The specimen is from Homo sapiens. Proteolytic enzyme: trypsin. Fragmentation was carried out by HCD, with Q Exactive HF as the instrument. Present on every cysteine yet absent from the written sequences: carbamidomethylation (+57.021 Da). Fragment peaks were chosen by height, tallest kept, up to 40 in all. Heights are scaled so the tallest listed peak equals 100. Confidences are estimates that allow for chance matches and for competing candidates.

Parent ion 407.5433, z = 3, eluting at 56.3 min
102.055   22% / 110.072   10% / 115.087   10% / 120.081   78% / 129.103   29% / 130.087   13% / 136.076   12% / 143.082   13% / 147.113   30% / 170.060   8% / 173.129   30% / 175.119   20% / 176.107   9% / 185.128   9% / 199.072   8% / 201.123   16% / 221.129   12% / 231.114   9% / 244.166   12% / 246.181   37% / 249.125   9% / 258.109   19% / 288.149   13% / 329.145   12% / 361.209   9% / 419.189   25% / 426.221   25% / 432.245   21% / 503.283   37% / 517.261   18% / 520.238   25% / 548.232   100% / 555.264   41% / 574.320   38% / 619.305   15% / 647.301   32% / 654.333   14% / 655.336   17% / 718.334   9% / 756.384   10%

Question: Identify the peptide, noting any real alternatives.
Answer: RMMEVAAADVK (confidence 99%)

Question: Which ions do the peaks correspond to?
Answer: {"b4": 548.23, "y6": 574.32, "y5": 503.28, "y2": 246.18, "b5": 647.30, "y1": 147.11, "y1-H2O": 129.10, "b3": 419.19, "a4": 520.24, "Imm-E": 102.06, "y4": 432.25, "internal AAD": 258.11, "a5": 619.31, "internal AA": 143.08, "y1-NH3": 130.09, "b2": 288.15, "internal AAAD": 329.15, "internal AA-CO": 115.09, "b6": 718.33, "y3": 361.21}

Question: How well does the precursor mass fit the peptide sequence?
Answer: m/z calculated: 407.5424. Resulting error: +2.3 ppm.